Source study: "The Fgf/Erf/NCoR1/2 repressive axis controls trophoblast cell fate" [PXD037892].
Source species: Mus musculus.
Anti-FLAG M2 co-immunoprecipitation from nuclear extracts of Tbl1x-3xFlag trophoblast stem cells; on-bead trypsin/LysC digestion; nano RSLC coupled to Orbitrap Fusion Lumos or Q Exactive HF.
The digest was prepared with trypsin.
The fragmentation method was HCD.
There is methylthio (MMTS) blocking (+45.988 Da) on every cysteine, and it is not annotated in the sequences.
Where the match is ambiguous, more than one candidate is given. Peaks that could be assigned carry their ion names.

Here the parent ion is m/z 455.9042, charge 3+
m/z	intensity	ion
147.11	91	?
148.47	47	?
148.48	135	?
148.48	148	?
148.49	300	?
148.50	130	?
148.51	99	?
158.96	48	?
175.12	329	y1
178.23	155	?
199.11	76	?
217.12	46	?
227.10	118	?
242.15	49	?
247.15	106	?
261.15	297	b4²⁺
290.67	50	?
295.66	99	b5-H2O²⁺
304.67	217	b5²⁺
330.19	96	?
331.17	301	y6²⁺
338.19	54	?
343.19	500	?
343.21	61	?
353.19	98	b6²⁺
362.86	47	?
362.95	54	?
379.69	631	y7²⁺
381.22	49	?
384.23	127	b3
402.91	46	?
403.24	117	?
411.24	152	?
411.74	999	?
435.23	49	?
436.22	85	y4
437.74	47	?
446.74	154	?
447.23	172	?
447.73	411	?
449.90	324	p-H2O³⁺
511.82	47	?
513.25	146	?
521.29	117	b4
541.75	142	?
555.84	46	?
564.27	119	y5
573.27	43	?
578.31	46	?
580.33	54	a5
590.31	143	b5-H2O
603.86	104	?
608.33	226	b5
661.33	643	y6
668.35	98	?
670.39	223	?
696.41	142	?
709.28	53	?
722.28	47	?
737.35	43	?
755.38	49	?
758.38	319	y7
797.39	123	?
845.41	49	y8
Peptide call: RLNHSPPQSSSR - confident, 99%
PTMs: none | Molecular formula: C55H92N22O19 | Calculated mass: 1364.6909 Da | Order not shown by the fragments: R1-N3